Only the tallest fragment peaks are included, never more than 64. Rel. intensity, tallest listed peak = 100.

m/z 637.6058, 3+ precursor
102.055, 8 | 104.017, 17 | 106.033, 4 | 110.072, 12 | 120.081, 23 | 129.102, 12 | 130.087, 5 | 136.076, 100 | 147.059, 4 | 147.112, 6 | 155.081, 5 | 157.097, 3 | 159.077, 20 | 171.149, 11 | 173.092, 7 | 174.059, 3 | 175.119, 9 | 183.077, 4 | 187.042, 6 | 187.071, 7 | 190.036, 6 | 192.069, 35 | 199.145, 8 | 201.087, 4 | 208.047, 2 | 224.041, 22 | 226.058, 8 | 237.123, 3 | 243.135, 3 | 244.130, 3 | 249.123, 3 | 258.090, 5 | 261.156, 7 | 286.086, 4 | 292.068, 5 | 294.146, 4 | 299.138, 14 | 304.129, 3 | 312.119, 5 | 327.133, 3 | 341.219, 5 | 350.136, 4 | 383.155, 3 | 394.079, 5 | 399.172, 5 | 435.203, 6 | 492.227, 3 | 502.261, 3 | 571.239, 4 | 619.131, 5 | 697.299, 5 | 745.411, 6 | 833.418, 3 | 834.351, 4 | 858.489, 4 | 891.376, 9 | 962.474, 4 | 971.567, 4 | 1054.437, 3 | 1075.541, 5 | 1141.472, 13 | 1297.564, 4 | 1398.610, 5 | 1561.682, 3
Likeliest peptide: DAYYTGVSYGHFDMER - 0.99
Modified residues: none; Chemical formula: C85H115N21O28S; Monoisotopic mass: 1909.7941 Da; Matched intensity: 52%; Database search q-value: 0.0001; Source protein: Uncharacterized protein YwfO (ywfO, P39651); Order taken from the database: D1-A2, G6-V7, F12-D13, M14-E15
Interpreted peaks:
102.055, 8 <imm E> | 104.017, 17 <?> | 106.033, 4 <?> | 110.072, 12 <imm H> | 120.081, 23 <imm F> | 129.102, 12 <internal-GV-CO> | 130.087, 5 <?> | 136.076, 100 <imm Y> | 147.059, 4 <?> | 147.112, 6 <?> | 155.081, 5 <?> | 157.097, 3 <internal-GV> | 159.077, 20 <a2> | 171.149, 11 <?> | 173.092, 7 <?> | 174.059, 3 <?> | 175.119, 9 <y1> | 183.077, 4 <?> | 187.042, 6 <?> | 187.071, 7 <b2> | 190.036, 6 <?> | 192.069, 35 <?> | 199.145, 8 <?> | 201.087, 4 <?> | 208.047, 2 <?> | 224.041, 22 <?> | 226.058, 8 <?> | 237.123, 3 <?> | 243.135, 3 <?> | 244.130, 3 <internal-GVS> | 249.123, 3 <?> | 258.090, 5 <?> | 261.156, 7 <?> | 286.086, 4 <?> | 292.068, 5 <?> | 294.146, 4 <?> | 299.138, 14 <internal-YY-CO> | 304.129, 3 <?> | 312.119, 5 <?> | 327.133, 3 <internal-YY> | 341.219, 5 <?> | 350.136, 4 <b3> | 383.155, 3 <?> | 394.079, 5 <?> | 399.172, 5 <?> | 435.203, 6 <y3> | 492.227, 3 <?> | 502.261, 3 <?> | 571.239, 4 <y9²⁺> | 619.131, 5 <?> | 697.299, 5 <y5> | 745.411, 6 <?> | 833.418, 3 <?> | 834.351, 4 <y6> | 858.489, 4 <?> | 891.376, 9 <y7> | 962.474, 4 <?> | 971.567, 4 <?> | 1054.437, 3 <y8> | 1075.541, 5 <?> | 1141.472, 13 <y9> | 1297.564, 4 <y11> | 1398.610, 5 <y12> | 1561.682, 3 <y13>

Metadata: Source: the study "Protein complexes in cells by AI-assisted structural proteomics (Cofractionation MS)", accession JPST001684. The sample was prepared from Bacillus subtilis subsp. subtilis str. 168. Sample details: strain: 168. Digested with trypsin. Note that the instrument was Q Exactive.